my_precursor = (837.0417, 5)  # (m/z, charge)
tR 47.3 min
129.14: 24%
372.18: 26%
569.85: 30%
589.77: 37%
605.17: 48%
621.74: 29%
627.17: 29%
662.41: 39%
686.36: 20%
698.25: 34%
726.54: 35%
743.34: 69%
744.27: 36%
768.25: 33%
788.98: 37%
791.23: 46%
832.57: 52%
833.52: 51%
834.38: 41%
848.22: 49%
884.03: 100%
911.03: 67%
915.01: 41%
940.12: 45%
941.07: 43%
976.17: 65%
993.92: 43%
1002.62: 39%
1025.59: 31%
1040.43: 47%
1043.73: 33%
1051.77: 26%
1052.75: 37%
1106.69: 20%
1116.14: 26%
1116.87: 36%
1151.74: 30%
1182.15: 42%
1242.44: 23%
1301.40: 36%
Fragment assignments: 129.14 is a1 | 569.85 is b10^2 | 662.41 is y13^2 | 698.25 is b6 | 768.25 is b21^3 | 788.98 is b14^2 | 884.03 is y17^2 | 915.01 is y26^3 | 976.17 is y19^2 | 1002.62 is b18^2 | 1025.59 is b9 | 1040.43 is y20^2 | 1051.77 is b19^2 | 1116.14 is b20^2 | 1151.74 is y11 or b21^2 | 1301.40 is b24^2
Best match: RVVETIQAQLLSTHDQPSVQALADEKN(deam)GAQTRPAGTPPR - 55%; or RVVETIQAQLLSTHDQPSVQALADEKNGAQ(deam)TRPAGTPPR - 15%

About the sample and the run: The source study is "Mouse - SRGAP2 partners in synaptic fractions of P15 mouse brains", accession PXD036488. Species of origin: Mus musculus. Recorded for this sample: strain: Swiss; material: brain synaptic membrane fraction; time: postnatal day 15; extract: co-immunoprecipitation, on-bead tryptic digest. Enzyme used for proteolysis: trypsin. Mass spectrometer: Orbitrap Fusion. Fragmentation method: HCD. MS2 resolution: low (0.5 m/z tolerance).